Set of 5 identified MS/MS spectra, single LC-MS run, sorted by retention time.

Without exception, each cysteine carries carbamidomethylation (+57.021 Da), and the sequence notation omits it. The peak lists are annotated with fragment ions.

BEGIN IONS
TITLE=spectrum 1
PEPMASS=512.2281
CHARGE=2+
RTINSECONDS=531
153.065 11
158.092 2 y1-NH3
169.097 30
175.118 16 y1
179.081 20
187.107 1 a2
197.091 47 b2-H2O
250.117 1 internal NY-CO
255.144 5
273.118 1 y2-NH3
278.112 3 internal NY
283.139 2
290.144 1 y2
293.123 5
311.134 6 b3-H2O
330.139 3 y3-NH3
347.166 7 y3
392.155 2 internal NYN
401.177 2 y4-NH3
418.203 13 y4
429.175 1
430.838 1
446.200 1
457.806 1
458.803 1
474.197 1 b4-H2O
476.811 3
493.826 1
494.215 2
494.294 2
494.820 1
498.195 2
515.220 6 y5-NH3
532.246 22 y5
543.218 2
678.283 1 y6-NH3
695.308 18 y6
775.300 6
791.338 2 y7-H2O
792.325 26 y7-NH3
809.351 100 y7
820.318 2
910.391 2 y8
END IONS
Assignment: [Acetyl]-ATNYNAGDR
Reliability: 99%
Competing matches: nothing close
Measured neutral mass: 1022.442 Da

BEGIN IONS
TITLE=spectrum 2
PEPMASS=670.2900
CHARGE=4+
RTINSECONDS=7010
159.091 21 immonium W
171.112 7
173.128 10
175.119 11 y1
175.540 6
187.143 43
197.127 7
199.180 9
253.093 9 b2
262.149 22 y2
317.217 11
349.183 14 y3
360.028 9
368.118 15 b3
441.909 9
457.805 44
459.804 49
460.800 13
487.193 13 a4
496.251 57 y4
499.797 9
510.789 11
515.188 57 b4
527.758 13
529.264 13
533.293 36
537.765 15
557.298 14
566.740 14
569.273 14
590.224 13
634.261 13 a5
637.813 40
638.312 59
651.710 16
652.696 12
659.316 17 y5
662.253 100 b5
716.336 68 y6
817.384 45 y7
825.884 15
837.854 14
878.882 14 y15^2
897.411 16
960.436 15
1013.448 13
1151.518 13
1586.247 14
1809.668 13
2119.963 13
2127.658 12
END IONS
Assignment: HDDFFPYADGPHQ[Deamidated]FWTGYFSSR
Reliability: 98%
Competing matches: nothing close
Measured neutral mass: 2677.131 Da

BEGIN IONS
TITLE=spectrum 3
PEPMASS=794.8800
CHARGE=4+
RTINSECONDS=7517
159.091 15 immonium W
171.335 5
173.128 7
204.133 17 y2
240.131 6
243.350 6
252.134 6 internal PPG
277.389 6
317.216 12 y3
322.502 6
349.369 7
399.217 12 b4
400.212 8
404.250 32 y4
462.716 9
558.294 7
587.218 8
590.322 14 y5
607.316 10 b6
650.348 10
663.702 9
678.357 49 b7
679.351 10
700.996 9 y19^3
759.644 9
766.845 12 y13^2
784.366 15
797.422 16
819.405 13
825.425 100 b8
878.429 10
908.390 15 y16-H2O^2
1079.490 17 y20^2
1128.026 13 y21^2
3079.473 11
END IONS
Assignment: DGLLAHAFPPGPGIQ[Deamidated]GDAHFDDDELWSLGK
Reliability: 90%
Competing matches: nothing close
Measured neutral mass: 3175.491 Da

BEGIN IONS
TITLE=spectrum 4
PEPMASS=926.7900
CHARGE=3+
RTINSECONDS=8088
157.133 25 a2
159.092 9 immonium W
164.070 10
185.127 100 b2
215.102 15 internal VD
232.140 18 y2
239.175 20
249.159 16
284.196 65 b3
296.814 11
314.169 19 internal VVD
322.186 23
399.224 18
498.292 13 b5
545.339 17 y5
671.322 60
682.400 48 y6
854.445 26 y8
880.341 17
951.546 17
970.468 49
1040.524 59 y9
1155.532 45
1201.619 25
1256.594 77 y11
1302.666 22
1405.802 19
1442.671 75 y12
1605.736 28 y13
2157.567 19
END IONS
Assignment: ALVVDVQN[Deamidated]GYLYWTDWGDHSLIGR
Reliability: 85%
Competing matches: ALVVDVQ[Deamidated]NGYLYWTDWGDHSLIGR (confidence 15%)
The peaks do not settle the modification site.
Measured neutral mass: 2777.348 Da

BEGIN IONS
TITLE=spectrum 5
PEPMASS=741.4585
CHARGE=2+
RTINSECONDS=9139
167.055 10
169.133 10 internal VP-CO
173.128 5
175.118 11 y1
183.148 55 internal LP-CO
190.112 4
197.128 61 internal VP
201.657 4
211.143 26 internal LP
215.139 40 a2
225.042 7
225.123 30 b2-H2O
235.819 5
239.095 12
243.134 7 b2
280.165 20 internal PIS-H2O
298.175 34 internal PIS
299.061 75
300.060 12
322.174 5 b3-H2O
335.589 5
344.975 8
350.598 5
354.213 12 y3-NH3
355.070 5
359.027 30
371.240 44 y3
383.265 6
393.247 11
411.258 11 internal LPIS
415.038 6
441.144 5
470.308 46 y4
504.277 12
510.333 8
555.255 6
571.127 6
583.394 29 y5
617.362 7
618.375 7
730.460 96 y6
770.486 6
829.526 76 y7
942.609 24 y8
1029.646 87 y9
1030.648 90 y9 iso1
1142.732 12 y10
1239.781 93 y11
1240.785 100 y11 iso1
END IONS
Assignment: [Acetyl]-SLPISLVFLVPVR
Reliability: 99%
Competing matches: nothing close
Measured neutral mass: 1480.902 Da

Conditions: Taxonomy: Homo sapiens. Digestion: trypsin. Fragmentation method: HCD.